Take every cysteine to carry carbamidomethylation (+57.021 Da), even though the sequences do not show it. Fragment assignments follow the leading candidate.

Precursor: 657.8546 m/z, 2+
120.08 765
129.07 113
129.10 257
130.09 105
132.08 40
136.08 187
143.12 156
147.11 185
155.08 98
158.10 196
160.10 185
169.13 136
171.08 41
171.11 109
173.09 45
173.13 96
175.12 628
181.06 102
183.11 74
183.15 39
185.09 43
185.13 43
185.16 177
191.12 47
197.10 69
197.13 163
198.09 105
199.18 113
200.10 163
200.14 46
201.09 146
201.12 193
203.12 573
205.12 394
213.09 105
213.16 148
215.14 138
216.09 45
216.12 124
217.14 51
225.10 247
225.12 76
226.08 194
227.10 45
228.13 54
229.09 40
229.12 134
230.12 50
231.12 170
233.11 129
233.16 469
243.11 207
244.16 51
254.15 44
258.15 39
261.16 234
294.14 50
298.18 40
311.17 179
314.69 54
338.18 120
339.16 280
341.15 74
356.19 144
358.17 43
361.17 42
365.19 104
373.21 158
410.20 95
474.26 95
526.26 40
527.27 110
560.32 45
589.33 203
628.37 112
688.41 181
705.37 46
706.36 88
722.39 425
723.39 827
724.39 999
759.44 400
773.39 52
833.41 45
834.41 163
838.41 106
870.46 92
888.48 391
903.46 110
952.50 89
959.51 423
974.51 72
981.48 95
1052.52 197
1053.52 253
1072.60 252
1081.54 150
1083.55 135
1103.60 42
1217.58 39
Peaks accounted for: y(1) +R 175.12, y(5) 589.33, y(7) +AV 759.44, y(8) +E 888.48, y(9) +A 959.51, y(10) +L 1072.60, b(2) +QN 243.11, b(3) +L 356.19, y(3)-NH3 358.17, y(8)-H2O 870.46, b(2)-H2O 225.10, b(2)-NH3 226.08, b(3)-H2O 338.18, b(3)-NH3 339.16, b(4)-NH3 410.20
Peptide call: QNLAEAVTLAER
Match probability: 99%
Modifications: none
Precursor mass error: +0.5 ppm
Intensity explained: 23%
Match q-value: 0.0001
Source protein: Golgin subfamily A member 5 (Golga5, Q9QYE6)
Protein's organism: Mus musculus
Precursor neutral mass: 1313.695 Da
Order taken from the database: Q1-N2, A6-V7, T8-E11

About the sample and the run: The sample comes from Mus musculus. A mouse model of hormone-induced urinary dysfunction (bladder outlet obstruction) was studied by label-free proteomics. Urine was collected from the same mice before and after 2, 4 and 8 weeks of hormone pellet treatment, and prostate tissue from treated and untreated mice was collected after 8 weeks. Recorded for this sample: material: prostate; treatment: untreated; time: 8 weeks. Digestion was done with trypsin. Tandem mass spectra were obtained on Q Exactive by means of HCD fragmentation.